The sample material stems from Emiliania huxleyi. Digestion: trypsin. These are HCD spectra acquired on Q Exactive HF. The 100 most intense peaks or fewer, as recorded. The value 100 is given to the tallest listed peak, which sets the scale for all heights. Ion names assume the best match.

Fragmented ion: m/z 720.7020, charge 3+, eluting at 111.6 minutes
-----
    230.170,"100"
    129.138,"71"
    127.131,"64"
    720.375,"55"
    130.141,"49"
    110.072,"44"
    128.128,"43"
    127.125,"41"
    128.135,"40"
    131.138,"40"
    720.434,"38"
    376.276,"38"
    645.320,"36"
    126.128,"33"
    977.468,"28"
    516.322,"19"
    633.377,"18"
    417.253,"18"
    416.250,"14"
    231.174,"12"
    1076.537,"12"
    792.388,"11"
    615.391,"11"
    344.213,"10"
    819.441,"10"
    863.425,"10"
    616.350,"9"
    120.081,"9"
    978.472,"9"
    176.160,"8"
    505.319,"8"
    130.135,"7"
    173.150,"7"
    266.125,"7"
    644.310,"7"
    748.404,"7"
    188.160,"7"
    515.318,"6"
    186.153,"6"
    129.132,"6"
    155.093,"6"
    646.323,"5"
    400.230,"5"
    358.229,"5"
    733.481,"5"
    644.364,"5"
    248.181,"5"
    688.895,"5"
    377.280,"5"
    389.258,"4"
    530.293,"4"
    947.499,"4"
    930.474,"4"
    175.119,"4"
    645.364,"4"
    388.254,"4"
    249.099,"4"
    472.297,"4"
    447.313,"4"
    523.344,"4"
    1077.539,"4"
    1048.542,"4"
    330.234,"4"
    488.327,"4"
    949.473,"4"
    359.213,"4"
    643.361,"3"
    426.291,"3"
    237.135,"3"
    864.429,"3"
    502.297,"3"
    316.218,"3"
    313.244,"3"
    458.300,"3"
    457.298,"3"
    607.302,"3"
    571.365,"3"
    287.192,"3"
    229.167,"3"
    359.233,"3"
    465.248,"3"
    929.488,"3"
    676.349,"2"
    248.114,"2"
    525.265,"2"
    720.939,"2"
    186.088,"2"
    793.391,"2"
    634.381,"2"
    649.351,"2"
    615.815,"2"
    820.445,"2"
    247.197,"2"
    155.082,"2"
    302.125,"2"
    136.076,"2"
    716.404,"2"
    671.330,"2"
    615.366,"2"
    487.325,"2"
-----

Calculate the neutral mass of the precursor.
Evaluating 3 × (m/z − 1.00728) gives 2159.084 Da.

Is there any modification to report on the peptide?
Yes. Modification entry: a TMT 6/10/11-plex tag on the N-terminus and a TMT 6/10/11-plex tag on K14.

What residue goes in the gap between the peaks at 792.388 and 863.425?
With a residue mass of 71.037, alanine (A) matches the gap of 71.037.

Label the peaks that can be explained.
110.072: Imm-H, 120.081: Imm-F, 126.128: reporter ion, 127.125: reporter ion, 127.131: reporter ion, 128.128: reporter ion, 128.135: reporter ion, 129.132: reporter ion, 129.138: reporter ion, 130.135: reporter ion, 130.141: reporter ion, 131.138: reporter ion, 186.088: internal AN, 230.170: cleaved tag, 231.174: cleaved tag 13C, 237.135: internal VH, 266.125: internal HQ, 316.218: a1, 344.213: b1, 376.276: y1, 377.280: y1 13C, 465.248: y6-H2O++, 502.297: a2, 505.319: y2, 530.293: b2, 607.302: b8++, 615.366: y3-H2O, 616.350: y3-NH3, 633.377: y3, 634.381: y3 13C, 645.320: b3, 646.323: b3 13C, 671.330: b9++, 676.349: y10-NH3++, 748.404: y4, 792.388: b4, 793.391: b4 13C, 819.441: y5, 820.445: y5 13C, 863.425: b5, 864.429: b5 13C, 929.488: y6-H2O, 930.474: y6-NH3, 947.499: y6, 949.473: a6, 977.468: b6, 978.472: b6 13C, 1048.542: a7, 1076.537: b7, 1077.539: b7 13C

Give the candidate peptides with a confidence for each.
[TMT6plex]-NWDFANVHQADQEK[TMT6plex]
How sure: high, 99%

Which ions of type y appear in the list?
y1, y2, y3, y4, y5 and y6.

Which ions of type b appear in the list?
b1, b2, b3, b4, b5, b6, b7, b8 and b9.

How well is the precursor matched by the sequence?
Computed m/z 720.7007, giving +1.9 ppm error.